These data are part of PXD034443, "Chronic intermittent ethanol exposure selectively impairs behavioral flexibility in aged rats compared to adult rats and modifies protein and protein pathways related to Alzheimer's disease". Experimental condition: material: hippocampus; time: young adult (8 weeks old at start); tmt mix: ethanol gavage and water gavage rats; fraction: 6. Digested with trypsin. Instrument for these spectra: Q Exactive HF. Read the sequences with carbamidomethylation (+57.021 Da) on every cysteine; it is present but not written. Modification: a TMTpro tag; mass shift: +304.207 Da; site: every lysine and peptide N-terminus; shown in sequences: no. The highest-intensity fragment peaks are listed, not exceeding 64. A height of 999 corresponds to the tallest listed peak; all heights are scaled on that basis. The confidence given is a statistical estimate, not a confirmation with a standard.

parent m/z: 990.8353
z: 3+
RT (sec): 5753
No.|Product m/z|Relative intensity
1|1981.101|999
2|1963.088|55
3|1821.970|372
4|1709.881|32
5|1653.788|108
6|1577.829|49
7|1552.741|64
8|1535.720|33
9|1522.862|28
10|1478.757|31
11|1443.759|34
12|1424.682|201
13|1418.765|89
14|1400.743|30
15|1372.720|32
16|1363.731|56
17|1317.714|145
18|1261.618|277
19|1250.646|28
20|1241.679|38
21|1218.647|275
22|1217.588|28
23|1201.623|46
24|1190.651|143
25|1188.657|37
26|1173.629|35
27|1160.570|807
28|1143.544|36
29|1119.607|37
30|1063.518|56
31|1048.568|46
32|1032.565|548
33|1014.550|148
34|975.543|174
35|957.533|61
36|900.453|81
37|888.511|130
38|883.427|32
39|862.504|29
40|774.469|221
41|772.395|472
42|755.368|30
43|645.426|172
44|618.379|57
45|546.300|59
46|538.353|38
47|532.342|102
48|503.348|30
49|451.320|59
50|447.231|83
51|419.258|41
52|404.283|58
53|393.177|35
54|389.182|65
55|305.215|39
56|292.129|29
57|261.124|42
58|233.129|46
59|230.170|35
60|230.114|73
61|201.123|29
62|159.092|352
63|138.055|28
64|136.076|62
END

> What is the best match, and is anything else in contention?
{"NLLENSGWVTQYTPYQPEVSQGR": 0.99}

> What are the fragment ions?
1160.570	y10
1032.565	b7
772.395	y7
159.092	immonium W
1261.618	y11
1218.647	b8
774.469	b4
1424.682	y12
975.543	b6
645.426	b3
1014.550	b7-H2O
1317.714	b9
1190.651	a8
888.511	b5
1653.788	y14
532.342	b2
1418.765	b10
447.231	y4
900.453	y8
230.114	internal TQ
389.182	internal PYQ
1552.741	y13
136.076	immonium Y
957.533	b6-H2O
546.300	y5
1063.518	y9
1201.623	b8-NH3
233.129	internal PY-CO
261.124	internal PY
419.258	b1
305.215	cleaved tag
1143.544	y10-NH3
393.177	internal TQY
1535.720	y13-NH3
1709.881	b12
883.427	y8-NH3
755.368	y7-NH3
1400.743	b10-H2O
201.123	internal VT
292.129	internal QY